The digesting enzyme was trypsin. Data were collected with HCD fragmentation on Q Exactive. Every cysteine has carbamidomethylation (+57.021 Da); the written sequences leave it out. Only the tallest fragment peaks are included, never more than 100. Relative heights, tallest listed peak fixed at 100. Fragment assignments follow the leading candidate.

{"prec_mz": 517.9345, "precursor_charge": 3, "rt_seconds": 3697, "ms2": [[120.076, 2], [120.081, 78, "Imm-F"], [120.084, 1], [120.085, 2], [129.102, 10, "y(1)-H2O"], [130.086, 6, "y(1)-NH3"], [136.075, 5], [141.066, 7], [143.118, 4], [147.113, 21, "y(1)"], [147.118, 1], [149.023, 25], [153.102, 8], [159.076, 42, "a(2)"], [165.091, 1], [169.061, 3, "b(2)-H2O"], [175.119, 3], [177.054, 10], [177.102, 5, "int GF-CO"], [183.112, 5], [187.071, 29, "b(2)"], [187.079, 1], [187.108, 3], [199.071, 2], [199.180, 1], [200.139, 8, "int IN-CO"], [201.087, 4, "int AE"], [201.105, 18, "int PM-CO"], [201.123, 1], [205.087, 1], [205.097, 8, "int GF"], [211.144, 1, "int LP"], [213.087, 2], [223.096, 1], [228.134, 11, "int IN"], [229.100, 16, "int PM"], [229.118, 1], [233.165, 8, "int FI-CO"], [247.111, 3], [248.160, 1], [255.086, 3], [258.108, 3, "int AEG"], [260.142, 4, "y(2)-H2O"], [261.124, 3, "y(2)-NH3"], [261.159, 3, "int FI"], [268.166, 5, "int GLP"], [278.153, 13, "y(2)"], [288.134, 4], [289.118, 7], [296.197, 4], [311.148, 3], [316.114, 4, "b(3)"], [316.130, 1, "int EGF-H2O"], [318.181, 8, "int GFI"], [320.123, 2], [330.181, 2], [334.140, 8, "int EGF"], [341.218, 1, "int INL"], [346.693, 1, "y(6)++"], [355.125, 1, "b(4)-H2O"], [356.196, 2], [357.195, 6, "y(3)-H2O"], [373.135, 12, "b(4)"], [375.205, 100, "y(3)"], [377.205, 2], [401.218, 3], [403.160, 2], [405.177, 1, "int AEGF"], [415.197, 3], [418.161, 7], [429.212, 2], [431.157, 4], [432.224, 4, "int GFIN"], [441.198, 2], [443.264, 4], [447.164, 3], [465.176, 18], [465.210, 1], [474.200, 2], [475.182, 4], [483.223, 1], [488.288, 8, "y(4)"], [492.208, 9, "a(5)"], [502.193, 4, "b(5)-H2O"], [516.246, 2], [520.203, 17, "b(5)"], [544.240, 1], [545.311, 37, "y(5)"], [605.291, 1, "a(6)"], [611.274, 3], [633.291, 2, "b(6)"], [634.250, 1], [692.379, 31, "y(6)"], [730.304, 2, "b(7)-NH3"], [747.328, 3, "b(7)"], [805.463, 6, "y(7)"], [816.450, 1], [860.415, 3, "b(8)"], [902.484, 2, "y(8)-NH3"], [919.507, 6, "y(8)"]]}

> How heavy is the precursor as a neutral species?
(m/z − 1.00728) × 3 = 1550.782 Da.

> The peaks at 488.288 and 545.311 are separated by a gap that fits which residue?
The separation is 57.023, consistent with glycine (G) at residue mass 57.021.

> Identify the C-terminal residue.
It is lysine (K).

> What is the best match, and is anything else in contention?
DAEGFINLFGLPMK, 0.99

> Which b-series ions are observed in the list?
b2, b3, b4, b5, b6, b7 and b8.

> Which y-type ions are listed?
y1, y2, y3, y4, y5, y6, y7 and y8.

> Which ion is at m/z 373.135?
m/z 373.135 = b(4); the first 4 residues (DAEG), charge 1+.

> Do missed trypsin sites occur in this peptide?
The peptide contains none.